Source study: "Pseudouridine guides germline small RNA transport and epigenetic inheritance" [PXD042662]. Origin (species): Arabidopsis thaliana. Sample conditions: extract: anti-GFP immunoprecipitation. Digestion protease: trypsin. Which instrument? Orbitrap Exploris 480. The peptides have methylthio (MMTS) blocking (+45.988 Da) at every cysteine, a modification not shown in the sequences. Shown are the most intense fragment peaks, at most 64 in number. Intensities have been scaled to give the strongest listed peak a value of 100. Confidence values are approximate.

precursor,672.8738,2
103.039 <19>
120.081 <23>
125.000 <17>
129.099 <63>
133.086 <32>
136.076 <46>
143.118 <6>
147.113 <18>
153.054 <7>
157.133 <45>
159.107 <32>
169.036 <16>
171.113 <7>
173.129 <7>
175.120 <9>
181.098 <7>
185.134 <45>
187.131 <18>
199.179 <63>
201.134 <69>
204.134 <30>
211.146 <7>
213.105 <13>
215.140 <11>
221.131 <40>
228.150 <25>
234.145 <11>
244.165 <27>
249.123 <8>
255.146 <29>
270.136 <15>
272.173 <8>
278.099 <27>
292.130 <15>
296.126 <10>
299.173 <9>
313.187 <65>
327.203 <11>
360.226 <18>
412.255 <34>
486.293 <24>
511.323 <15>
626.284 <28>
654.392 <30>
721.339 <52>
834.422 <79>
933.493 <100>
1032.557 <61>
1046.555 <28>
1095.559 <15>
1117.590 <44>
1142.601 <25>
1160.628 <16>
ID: ALQVVLAECKPK (0.99)
Elemental formula: C59H105N15O16S2
Calculated monoisotopic mass: 1343.7305 Da
Precursor error: +1.9 ppm
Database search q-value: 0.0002
Measured neutral mass: 1343.733 Da
Order not shown by the fragments: A1-L2, A7-K10
Peak assignments:
103.039 <19> [n/a]
120.081 <23> [n/a]
125.000 <17> [n/a]
129.099 <63> [n/a]
133.086 <32> [n/a]
136.076 <46> [n/a]
143.118 <6> [n/a]
147.113 <18> [y1]
153.054 <7> [n/a]
157.133 <45> [a2]
159.107 <32> [n/a]
169.036 <16> [n/a]
171.113 <7> [n/a]
173.129 <7> [n/a]
175.120 <9> [n/a]
181.098 <7> [n/a]
185.134 <45> [n/a]
187.131 <18> [n/a]
199.179 <63> [n/a]
201.134 <69> [n/a]
204.134 <30> [n/a]
211.146 <7> [n/a]
213.105 <13> [n/a]
215.140 <11> [n/a]
221.131 <40> [n/a]
228.150 <25> [n/a]
234.145 <11> [n/a]
244.165 <27> [y2]
249.123 <8> [n/a]
255.146 <29> [n/a]
270.136 <15> [n/a]
272.173 <8> [n/a]
278.099 <27> [n/a]
292.130 <15> [n/a]
296.126 <10> [n/a]
299.173 <9> [n/a]
313.187 <65> [b3]
327.203 <11> [internal-QVV]
360.226 <18> [n/a]
412.255 <34> [b4]
486.293 <24> [n/a]
511.323 <15> [b5]
626.284 <28> [n/a]
654.392 <30> [n/a]
721.339 <52> [y6]
834.422 <79> [y7]
933.493 <100> [y8]
1032.557 <61> [y9]
1046.555 <28> [n/a]
1095.559 <15> [n/a]
1117.590 <44> [n/a]
1142.601 <25> [y10-H2O]
1160.628 <16> [y10]